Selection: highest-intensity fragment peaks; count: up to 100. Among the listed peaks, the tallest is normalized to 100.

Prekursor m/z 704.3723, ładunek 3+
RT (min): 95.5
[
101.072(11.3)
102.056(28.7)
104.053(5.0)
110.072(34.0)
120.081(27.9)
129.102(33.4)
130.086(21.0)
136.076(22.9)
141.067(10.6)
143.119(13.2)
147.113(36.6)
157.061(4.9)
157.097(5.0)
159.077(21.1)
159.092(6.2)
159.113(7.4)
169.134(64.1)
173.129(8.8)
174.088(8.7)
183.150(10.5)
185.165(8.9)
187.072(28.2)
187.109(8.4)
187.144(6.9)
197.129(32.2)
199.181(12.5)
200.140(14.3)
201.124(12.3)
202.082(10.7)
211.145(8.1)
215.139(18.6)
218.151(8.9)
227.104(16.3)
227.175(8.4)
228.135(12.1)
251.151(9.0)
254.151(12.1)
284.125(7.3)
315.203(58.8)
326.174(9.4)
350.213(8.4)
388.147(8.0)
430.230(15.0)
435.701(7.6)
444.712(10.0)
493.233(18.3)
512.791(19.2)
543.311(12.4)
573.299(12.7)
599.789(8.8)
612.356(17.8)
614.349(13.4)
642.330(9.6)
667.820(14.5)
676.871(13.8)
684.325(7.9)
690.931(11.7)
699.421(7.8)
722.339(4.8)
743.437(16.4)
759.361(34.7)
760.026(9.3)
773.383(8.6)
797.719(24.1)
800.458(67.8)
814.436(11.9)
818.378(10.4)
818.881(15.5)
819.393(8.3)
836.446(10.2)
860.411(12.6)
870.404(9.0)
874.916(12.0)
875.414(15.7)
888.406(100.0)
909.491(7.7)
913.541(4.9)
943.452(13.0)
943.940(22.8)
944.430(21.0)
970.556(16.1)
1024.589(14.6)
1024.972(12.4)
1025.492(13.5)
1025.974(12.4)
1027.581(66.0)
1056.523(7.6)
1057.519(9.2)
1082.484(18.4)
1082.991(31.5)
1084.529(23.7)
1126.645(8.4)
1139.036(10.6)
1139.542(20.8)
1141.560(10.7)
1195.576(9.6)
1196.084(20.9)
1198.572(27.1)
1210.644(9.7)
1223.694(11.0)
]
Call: DTRSLGEEPVGGLGSLLDPAK
Assignment confidence: 99%
Molecular formula: C90H151N25O33
Share of listed intensity explained: 46%
Bond coverage: 14 of 20
Source protein: SH3 and multiple ankyrin repeat domains protein 3 (Shank3, Q4ACU6)
Protein positions: 1507-1527
Precursor neutral mass: 2110.095 Da
Residues whose order the peaks leave open: D1-L5, G6-E7, S15-L16
Labelled peaks: y1 at 147.113 | y2 at 218.151 | y3 at 315.203 | y4 at 430.230 | y5 at 543.311 | y7 at 743.437 | y8 at 800.458 | y9 at 913.541 | y10 at 970.556 | y11 at 1027.581 | y12 at 1126.645 | y13 at 1223.694 | y13²⁺ at 612.356 | y14²⁺ at 676.871 | b5 at 573.299 | b7 at 759.361 | b8 at 888.406 | b8²⁺ at 444.712 | b9²⁺ at 493.233 | b10 at 1084.529 | b11 at 1141.560 | b12 at 1198.572 | b12²⁺ at 599.789 | y1-H2O at 129.102 | y1-NH3 at 130.086 | y2-H2O at 200.140 | y2-NH3 at 201.124 | b8-H2O at 870.404 | b8-H2O²⁺ at 435.701 | a8 at 860.411 | int(GGL) at 228.135 | int(PVG) at 254.151 | int(DPA) at 284.125 | int(EPV) at 326.174 | immonium E at 102.056

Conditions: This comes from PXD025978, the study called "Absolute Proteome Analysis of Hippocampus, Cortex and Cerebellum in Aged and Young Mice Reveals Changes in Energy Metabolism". The sample material stems from Mus musculus. Experimental condition: strain: C57BL/10J; extract: SDS lysate, MED FASP LysC and trypsin digest. Cleaved with trypsin. Instrument: Q Exactive HF (fragmentation by HCD).